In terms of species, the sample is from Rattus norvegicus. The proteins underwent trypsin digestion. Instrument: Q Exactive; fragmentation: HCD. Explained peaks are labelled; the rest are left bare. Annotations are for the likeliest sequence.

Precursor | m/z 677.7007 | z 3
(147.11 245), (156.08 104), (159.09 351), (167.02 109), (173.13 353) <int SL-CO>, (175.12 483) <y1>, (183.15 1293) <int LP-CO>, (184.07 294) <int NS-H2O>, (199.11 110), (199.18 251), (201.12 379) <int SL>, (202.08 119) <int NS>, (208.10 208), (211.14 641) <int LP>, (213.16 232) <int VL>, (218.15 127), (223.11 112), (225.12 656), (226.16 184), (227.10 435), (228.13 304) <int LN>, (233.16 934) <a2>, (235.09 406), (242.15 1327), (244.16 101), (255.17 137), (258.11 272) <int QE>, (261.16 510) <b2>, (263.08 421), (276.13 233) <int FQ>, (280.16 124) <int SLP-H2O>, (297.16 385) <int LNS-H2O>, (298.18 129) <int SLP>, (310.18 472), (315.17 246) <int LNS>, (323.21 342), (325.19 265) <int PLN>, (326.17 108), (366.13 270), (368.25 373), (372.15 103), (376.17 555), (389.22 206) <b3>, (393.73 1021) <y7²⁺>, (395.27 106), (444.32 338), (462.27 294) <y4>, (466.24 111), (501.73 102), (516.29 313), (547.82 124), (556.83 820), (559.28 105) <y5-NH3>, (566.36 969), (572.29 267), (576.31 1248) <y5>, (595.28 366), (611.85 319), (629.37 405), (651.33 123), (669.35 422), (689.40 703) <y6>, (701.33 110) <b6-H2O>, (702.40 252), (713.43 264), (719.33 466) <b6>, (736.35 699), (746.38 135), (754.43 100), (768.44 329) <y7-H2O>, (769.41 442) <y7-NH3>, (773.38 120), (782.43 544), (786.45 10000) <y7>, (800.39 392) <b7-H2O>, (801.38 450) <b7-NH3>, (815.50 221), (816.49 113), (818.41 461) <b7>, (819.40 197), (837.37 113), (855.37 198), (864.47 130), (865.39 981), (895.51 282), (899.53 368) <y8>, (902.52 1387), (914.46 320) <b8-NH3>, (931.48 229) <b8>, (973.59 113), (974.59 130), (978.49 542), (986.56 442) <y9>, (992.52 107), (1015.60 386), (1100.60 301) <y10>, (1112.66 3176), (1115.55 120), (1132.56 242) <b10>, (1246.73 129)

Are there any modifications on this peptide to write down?
No modifications to list.

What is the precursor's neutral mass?
2030.080 Da, the result of (m/z minus 1.00728) times 3.

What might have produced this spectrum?
LFQENSVLNSLPLNSLSR
Reliability: almost certain

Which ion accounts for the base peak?
m/z 786.45 is assigned as y7, that is, the last 7 residues (PLNSLSR), charge 1+.

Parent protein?
Renin receptor (Atp6ap2, Q6AXS4), residues 159 to 176.

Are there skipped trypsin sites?
None were missed.

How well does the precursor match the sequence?
theoretical_mz=677.7005; error=+0.3 ppm.